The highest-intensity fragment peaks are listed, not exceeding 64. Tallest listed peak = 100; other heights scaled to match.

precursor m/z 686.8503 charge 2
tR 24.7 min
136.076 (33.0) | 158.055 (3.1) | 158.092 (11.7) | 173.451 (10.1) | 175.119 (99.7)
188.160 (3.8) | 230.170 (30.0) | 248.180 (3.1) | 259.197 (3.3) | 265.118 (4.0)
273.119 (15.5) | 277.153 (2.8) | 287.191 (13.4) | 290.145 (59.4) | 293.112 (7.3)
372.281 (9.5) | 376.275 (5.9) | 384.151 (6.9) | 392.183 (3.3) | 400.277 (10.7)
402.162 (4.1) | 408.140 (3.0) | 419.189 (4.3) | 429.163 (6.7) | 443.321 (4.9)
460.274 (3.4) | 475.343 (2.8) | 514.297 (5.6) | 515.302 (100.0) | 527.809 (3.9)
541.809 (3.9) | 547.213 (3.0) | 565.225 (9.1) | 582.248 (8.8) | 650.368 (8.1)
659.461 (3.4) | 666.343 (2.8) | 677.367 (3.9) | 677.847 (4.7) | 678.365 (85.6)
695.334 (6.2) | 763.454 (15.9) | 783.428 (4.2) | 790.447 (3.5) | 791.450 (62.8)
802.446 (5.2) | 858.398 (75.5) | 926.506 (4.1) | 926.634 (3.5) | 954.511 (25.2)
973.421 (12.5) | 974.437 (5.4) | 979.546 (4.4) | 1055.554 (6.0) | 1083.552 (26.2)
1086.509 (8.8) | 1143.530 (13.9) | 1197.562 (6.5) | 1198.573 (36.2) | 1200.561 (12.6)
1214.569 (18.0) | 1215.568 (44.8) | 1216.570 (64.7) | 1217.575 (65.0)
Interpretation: (+229.16)-GLDYIYEDR - 99%
Modified residues: a TMT 6/10/11-plex tag on the N-terminus; Intensity explained: 71%; Bonds covered: 8 of 8; Residues the ladder does not order: none
What each peak is: 175.119 y1 +R | 290.145 y2 +D | 419.189 y3 +E | 582.248 y4 +Y | 695.334 y5 +I | 858.398 y6 +Y | 973.421 y7 +D | 1086.509 y8 +L | 287.191 b1 +(+229.16)-G | 400.277 b2 +L | 515.302 b3 +D | 678.365 b4 +Y | 791.450 b5 +I | 954.511 b6 +Y | 1083.552 b7 +E | 1198.573 b8 +D | 158.092 y1-NH3 | 273.119 y2-NH3 | 402.162 y3-NH3 | 565.225 y4-NH3 | 259.197 a1 | 372.281 a2 | 650.368 a4 | 763.454 a5 | 1055.554 a7 | 677.847 precursor-H2O^2+ | 265.118 int YE-CO | 277.153 int YI | 293.112 int YE | 392.183 int LDY | 408.140 int YED | 136.076 imm Y | 230.170 cleaved tag

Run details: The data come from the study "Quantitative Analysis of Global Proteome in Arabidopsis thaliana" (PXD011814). Biological source: Arabidopsis thaliana. Recorded for this sample: material: seedling. Peptides were produced with trypsin as the protease. The mass spectrometer used was Q Exactive, with HCD as the fragmentation method.